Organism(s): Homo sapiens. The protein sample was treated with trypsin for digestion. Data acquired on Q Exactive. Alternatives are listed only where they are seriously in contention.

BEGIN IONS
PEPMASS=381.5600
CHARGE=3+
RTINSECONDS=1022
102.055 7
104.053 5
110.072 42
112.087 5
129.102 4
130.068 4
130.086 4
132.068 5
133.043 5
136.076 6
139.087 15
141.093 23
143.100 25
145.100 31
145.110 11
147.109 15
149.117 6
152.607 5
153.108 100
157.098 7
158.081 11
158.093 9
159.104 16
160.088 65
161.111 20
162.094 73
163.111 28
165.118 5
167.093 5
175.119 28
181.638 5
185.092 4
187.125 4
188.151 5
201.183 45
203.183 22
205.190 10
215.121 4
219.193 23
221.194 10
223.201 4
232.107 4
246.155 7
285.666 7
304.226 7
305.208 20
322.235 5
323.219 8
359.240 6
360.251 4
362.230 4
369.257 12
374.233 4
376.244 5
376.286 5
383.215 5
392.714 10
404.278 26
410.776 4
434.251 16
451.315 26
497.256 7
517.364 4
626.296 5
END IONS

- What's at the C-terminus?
  It is arginine (R).

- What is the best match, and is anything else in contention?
  (itraq8)-VLENHAR 90%

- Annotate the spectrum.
  immonium E 102.06
immonium H 110.07
immonium R-NH3 112.09
y1-NH3 158.09
y1 175.12
y2 246.16
a1 376.29
y3 383.22
b1 404.28
y4 497.26
b2 517.36
y5 626.30

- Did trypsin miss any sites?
  Count: 0.